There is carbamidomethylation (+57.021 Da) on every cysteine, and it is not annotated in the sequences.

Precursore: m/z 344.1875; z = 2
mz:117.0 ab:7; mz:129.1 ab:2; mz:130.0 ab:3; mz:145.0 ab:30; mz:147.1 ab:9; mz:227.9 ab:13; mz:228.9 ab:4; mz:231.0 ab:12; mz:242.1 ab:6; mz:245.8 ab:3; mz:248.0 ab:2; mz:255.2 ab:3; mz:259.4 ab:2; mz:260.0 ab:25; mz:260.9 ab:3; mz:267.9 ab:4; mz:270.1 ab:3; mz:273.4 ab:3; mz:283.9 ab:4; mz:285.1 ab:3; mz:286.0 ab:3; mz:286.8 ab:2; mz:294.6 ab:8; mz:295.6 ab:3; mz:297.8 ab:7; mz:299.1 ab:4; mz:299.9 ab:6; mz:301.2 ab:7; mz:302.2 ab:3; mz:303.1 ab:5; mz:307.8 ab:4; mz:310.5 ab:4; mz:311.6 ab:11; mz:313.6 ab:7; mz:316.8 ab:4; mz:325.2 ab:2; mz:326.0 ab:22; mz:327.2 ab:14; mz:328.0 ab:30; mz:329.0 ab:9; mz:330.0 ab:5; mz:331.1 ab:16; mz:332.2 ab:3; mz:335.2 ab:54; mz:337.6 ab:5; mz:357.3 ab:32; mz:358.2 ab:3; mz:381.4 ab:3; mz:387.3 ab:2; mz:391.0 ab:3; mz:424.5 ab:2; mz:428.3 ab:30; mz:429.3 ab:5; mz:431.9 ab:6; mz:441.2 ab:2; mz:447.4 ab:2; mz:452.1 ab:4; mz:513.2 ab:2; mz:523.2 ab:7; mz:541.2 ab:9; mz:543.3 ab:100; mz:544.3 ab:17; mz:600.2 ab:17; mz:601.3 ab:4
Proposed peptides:
* SGDAPLK (98%)
Modifications: none; Calculated monoisotopic mass: 686.3599 Da; Precursor error: +0.8 ppm; Explained intensity: 59%; Bonds covered: 5 of 6; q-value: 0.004; Protein match: Calmegin (Clgn, P52194); Residues: 595-601
Marked peaks: 543.3 y5, 335.2 parent-H2O++, 357.3 y3, 145.0 b2, 428.3 y4, 260.0 b3, 600.2 y6, 544.3 y5 isotope, 331.1 b4, 541.2 b6, 147.1 y1, 523.2 b6-H2O, 117.0 a2, 429.3 y4 isotope, 601.3 y6 isotope, 130.0 y1-NH3, 358.2 y3 isotope, 129.1 y1-H2O

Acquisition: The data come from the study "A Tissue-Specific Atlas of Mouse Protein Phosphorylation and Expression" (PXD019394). The sample was sourced from Mus musculus. Part of a tissue atlas of mouse protein expression and phosphorylation across nine tissues. These runs hold brain protein expression profiled by GeLC-MS, with 12 gel slices, and testis phosphoproteome profiled by SCX fractionation and IMAC enrichment, with 12 fractions each injected twice. Protease for the digest: trypsin. Peptides were fragmented with CID and the spectra were recorded on LTQ Orbitrap. Fragment m/z values are accurate only to about 0.5.